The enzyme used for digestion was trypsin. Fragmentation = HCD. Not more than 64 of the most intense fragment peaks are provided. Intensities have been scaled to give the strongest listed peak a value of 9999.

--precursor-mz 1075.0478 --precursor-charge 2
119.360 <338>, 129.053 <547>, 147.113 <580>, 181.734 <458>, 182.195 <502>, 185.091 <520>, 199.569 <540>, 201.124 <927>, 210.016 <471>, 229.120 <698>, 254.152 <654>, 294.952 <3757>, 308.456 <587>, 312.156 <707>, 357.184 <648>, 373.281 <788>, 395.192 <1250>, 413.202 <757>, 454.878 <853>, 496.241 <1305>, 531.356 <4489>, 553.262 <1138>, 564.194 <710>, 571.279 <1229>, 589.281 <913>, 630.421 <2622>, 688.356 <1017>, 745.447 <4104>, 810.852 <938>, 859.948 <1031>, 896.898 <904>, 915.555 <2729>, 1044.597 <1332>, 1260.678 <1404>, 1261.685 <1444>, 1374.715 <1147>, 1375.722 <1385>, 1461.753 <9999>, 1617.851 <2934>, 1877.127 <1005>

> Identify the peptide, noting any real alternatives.
EVTTTGVSNSEEGIDVGTLLK
ID confidence: confident, 99%

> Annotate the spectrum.
147.113 [y1+]; 201.124 [a2+]; 229.120 [b2+]; 312.156 [b3-H2O+]; 373.281 [y3+]; 413.202 [b4-H2O+]; 531.356 [y5+]; 571.279 [b6-H2O+]; 589.281 [b6+]; 630.421 [y6+]; 688.356 [b7+]; 745.447 [y7+]; 859.948 [y17++]; 915.555 [y9+]; 1044.597 [y10+]; 1260.678 [y12+]; 1261.685 [y12+ iso1]; 1374.715 [y13+]; 1375.722 [y13+ iso1]; 1461.753 [y14+]; 1617.851 [y16+]